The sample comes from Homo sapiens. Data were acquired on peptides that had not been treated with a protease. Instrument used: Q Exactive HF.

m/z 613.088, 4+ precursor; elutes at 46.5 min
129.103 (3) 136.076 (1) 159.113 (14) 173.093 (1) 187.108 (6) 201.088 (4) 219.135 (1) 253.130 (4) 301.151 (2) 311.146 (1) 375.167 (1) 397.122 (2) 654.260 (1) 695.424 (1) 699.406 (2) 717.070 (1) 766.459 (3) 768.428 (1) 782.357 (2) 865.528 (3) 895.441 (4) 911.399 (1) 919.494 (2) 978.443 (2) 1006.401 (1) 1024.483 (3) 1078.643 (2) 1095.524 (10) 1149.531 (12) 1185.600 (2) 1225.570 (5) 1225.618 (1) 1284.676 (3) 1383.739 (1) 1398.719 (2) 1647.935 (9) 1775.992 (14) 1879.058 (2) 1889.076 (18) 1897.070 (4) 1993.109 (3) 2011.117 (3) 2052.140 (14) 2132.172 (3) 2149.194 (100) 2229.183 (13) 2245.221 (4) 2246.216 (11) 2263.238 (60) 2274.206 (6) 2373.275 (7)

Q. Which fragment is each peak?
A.
2149.194: y19
2263.238: y20
1889.076: y17
2052.140: y18
159.113: a2
1775.992: y16
2246.216: y20-NH3
1647.935: y15
187.108: b2
253.130: y2
2245.221: y20-H2O
2011.117: b18
766.459: y7
2132.172: y19-NH3
865.528: y8
1993.109: b18-H2O
301.151: b3
1078.643: y10
717.070: y19 3+
136.076: immonium Y
375.167: NPY internal
695.424: y6

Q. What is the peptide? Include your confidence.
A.
1) SVNPYLQGQRLDNVVAKKSVPH - 99%

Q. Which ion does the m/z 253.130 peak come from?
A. The peak at m/z 253.130 is the ion y2, which here means the last 2 residues (PH), charge 1+.